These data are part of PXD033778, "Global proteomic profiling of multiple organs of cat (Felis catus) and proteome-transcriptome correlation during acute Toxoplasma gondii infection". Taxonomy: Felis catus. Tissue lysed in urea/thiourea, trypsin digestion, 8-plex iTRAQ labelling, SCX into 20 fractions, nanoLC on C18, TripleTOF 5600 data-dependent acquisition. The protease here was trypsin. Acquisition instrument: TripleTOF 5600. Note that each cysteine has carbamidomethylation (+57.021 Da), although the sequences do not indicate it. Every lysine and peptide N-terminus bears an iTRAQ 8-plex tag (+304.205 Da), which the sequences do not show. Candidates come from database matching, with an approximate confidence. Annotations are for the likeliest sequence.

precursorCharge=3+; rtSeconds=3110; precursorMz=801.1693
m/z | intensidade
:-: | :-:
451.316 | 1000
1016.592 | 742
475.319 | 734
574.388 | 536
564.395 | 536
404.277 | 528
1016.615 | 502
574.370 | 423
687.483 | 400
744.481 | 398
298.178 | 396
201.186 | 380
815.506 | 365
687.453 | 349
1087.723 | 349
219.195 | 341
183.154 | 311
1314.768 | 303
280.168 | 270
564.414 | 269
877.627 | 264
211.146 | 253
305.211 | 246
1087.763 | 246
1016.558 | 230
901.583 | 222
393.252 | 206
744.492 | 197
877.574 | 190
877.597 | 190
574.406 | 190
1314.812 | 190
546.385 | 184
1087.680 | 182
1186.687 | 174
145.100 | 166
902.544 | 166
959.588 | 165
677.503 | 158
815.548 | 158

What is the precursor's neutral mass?
2400.486 Da, obtained as 3 × (m/z − 1.00728).

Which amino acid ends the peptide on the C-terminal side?
It is lysine (K).

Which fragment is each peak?
mz,ion
305.211,cleaved tag
404.277,b1
451.316,y1
475.319,b2
546.385,a3
564.395,y2
574.388,b3
687.483,b4
744.492,b5
877.597,y5
902.544,b7
959.588,b8
1016.615,b9
1087.723,y7
1186.687,b11
1314.768,b12

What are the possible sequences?
1) VAVLGASGGIGQPLSLLLK - almost certain